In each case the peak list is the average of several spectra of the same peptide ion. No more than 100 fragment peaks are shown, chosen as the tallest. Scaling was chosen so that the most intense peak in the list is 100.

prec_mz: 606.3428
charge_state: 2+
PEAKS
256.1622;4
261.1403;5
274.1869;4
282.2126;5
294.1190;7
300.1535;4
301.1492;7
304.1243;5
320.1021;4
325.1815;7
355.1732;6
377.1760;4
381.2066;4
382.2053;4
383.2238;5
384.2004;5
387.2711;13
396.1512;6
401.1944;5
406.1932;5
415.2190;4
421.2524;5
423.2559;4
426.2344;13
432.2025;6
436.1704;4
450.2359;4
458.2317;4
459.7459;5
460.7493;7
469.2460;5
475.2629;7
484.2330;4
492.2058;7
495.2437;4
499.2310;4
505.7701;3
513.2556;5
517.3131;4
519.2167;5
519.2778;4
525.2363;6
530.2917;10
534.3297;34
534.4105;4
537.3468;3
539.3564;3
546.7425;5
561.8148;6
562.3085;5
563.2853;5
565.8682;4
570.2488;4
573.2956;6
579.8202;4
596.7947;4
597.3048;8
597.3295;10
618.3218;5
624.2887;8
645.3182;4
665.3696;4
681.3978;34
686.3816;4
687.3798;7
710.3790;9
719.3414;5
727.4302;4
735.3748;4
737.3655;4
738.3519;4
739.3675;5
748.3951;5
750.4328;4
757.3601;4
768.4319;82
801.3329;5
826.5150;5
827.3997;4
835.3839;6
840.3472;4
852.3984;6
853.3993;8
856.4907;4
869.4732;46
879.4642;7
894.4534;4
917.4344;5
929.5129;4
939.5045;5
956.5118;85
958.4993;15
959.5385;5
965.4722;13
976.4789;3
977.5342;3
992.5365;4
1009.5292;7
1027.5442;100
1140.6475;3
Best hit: ALASTSFFLVR [very strong, 99%]
Mods: none
Calculated mass: 1210.6710 Da
Stretches of unproven order: V10-R11
Ion assignments:
256.1622  b3
274.1869  y2
325.1815  b4-H2O
387.2711  y3
426.2344  b5-H2O
505.7701  y9-NH3 2+
513.2556  b6-H2O
517.3131  y4-NH3
534.3297  y4
561.8148  y10-H2O 2+
562.3085  y10-NH3 2+
597.3295  parent-H2O 2+
681.3978  y5
750.4328  y6-H2O
768.4319  y6
869.4732  y7
939.5045  y8-NH3
956.5118  y8
1009.5292  y9-H2O
1027.5442  y9
1140.6475  y10

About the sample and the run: Sample origin: Zea mays. Fragmented by CID.